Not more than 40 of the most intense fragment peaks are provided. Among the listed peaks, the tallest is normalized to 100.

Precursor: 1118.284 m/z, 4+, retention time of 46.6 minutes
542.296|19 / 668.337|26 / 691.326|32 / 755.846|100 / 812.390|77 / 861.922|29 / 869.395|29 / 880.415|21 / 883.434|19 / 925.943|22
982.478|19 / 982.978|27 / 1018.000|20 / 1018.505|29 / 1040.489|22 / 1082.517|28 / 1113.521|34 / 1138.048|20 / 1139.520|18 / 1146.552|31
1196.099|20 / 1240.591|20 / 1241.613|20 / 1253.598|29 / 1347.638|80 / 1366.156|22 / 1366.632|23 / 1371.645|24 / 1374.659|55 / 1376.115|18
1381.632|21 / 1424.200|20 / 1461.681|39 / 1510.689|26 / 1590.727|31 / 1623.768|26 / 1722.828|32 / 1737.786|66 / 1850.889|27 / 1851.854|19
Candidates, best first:
#1 DVTSHKPQMDELELVNQDVQEALIFENPHTEYTMEALR | confident
Chemical formula: C193H301N51O67S2
Theoretical neutral mass: 4469.1155 Da
Matched intensity: 87%
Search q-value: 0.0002
Measured neutral mass: 4469.107 Da
Identified fragments:
m/z 883.43: y7
m/z 1113.52: y9
m/z 1347.64: y11
m/z 1461.68: y12
m/z 1590.73: y13
m/z 1737.79: y14
m/z 869.40: y14(2+)
m/z 1850.89: y15
m/z 925.94: y15(2+)
m/z 982.48: y16(2+)
m/z 1018.00: y17(2+)
m/z 1082.52: y18(2+)
m/z 1146.55: y19(2+)
m/z 1196.10: y20(2+)
m/z 1253.60: y21(2+)
m/z 1374.66: y23(2+)
m/z 1424.20: y24(2+)
m/z 668.34: b6
m/z 1139.52: b10
m/z 1381.63: b12
m/z 691.33: b12(2+)
m/z 1510.69: b13
m/z 755.85: b13(2+)
m/z 1623.77: b14
m/z 812.39: b14(2+)
m/z 1722.83: b15
m/z 861.92: b15(2+)
m/z 982.98: b17(2+)
m/z 1040.49: b18(2+)
m/z 1138.05: y19-17(2+)
m/z 1366.16: y23-17(2+)
m/z 1018.51: y17(2+) iso1

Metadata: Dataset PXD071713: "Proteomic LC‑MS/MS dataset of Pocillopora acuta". Sample from Pocillopora acuta. Conditions of this sample: material: whole larvae (pool of 10); time: planula larva. Peptides were produced with trypsin as the protease. The mass spectrometer used was Q Exactive HF, with HCD as the fragmentation method.